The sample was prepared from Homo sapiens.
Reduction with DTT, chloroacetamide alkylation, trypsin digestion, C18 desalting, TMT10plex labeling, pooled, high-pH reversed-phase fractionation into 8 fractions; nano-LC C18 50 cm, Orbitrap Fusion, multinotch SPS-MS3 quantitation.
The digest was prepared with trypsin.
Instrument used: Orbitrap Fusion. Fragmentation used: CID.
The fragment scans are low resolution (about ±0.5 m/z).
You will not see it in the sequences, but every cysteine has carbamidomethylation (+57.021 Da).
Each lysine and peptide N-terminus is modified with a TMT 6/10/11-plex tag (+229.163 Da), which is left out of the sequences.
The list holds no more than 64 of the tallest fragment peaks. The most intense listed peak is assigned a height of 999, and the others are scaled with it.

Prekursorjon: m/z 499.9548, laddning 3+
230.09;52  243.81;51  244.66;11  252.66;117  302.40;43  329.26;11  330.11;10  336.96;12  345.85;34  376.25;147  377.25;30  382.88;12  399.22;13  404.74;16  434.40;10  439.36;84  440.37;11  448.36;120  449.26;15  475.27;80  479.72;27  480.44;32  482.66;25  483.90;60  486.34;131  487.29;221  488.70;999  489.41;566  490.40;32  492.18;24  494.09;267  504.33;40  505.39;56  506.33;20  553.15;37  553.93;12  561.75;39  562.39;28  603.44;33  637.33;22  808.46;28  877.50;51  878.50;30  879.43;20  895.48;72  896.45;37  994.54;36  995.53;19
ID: YMIGNSVQK, firm, 99%
Modifications: only the fixed ones; Precursor mass error: -0.1 ppm; Backbone bonds with an ion: 5 of 8; Source protein: Erbin (ERBIN, Q96RT1); Position in protein: 552-560; Organism: Homo sapiens
Peak identities:
y1 376.25
y2 504.33
y2 2+ 252.66
y3 603.44
y3 2+ 302.40
y4 2+ 345.85
b3 637.33
b5 808.46
b6 895.48
b6 2+ 448.36
b7 994.54
b8 2+ 561.75
y2-H2O 486.34
y2-NH3 487.29
b6-H2O 877.50
b6-H2O 2+ 439.36
b7-H2O 2+ 488.70
prec-H2O 3+ 494.09
y1 13C 377.25
b6-H2O 13C 878.50
b6 13C 896.45
b7 13C 995.53